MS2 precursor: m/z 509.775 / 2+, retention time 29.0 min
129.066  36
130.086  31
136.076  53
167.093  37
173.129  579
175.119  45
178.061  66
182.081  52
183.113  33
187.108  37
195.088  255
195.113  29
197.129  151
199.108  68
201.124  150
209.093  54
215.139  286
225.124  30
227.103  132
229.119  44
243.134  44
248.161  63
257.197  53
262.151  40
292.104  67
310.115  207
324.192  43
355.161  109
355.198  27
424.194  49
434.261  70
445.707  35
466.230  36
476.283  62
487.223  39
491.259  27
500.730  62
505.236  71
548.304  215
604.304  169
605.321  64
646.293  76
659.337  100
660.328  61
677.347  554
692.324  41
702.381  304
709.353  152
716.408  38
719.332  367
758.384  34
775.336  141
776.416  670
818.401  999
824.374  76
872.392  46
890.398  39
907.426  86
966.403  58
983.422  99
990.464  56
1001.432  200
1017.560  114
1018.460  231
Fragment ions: y2 +TK (248.161), y4 +SV (434.261), y5 +N (548.304), y6 +E (677.347), y7 +V (776.416), b2 +EI (243.134), y1-NH3 (130.086), y6-H2O (659.337), b2-H2O (225.124), b3-H2O (324.192), a2 (215.139)
Peptide: EIVENSVTK [high, 99%]
Formula: C43H75N11O17
Monoisotopic mass: 1017.5342 Da
Explained intensity: 26%
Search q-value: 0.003
Protein: E3 ubiquitin-protein ligase BRE1A (RNF20, Q5VTR2)
Organism: Homo sapiens
Precursor neutral mass: 1017.535 Da
Likely interfering peptide: TVVDVNESR (2+), giving y1 (175.119), b2 (201.124), y2 (262.151), y4 (505.236), y5 (604.304), y6 (719.332), y7 (818.401)

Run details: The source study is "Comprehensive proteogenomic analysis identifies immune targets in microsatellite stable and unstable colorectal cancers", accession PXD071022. The analysed material came from Homo sapiens. Sample details: material: primary tumor tissue (colon); clinical group: colorectal adenocarcinoma; extract: HLA class I peptides (W6/32 immunoprecipitation). The peptides under study were measured in the absence of a protease digestion step. Acquisition instrument: Orbitrap Ascend.